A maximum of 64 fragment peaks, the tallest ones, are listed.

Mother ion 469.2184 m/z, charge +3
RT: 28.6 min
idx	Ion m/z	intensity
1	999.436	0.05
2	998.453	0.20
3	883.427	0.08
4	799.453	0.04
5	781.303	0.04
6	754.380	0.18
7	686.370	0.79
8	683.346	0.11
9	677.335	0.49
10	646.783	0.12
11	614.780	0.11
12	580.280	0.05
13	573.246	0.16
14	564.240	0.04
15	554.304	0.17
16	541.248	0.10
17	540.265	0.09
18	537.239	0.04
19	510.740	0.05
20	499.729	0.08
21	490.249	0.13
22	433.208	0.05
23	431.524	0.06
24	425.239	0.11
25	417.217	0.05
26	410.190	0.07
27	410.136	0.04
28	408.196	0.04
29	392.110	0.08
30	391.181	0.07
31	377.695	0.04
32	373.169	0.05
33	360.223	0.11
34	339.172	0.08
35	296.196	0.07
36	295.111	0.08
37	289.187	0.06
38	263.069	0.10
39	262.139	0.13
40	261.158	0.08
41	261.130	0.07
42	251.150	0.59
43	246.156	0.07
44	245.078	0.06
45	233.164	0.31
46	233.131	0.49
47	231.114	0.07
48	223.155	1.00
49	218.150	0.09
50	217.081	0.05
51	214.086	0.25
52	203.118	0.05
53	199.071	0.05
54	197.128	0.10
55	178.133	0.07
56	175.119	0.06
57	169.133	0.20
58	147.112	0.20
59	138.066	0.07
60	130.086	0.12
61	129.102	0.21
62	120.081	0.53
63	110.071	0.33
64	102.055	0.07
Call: IFM[Oxidation]DEAEGHAAAK - 0.99
Theoretical neutral mass: 1404.6344 Da
Backbone bonds with an ion: 11 of 12
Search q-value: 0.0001
Precursor neutral mass: 1404.633 Da
Order not fixed by the main ion series: G8-H9
Peak identities:
* 120.081 = Imm-F
* 110.071 = Imm-H
* 233.164 = a2
* 129.102 = y1-H2O
* 147.112 = y1
* 998.453 = y10
* 754.380 = y8
* 554.304 = y6
* 573.246 = y11^2+
* 646.783 = y12^2+
* 130.086 = y1-NH3
* 614.780 = y12-CH4SO^2+
* 360.223 = y4
* 683.346 = y7
* 541.248 = y11-CH4SO^2+
* 218.150 = y2
* 499.729 = y10^2+
* 883.427 = y9
* 261.158 = b2
* 392.110 = internal-M[Oxidation]DE
* 102.055 = Imm-E
* 289.187 = y3
* 431.524 = y12^3+
* 433.208 = y9-H2O^2+
* 377.695 = y8^2+
* 408.196 = b3
* 564.240 = y11-H2O^2+
* 410.136 = internal-FM[Oxidation]D
Probable second peptide in the scan: HIPVVEDK, 2+, precursor 468.76. Ions: b2 251.150, y2 262.139, y3 391.181, y4 490.249, y6 686.370, y7 799.453

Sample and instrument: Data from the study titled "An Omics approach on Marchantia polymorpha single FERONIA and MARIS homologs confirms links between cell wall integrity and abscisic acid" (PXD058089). Taxon: Marchantia polymorpha. Experimental condition: run type: fraction series; material: thallus with rhizoids; pooled conditions: Tak-1, Tak-2, Mpfer-1, Mpmri-1; extract: strong cation exchange fractionation; fraction: SCX fraction 7. Cleaved with trypsin. The mass spectrometer used was Q Exactive Plus, with HCD as the fragmentation method.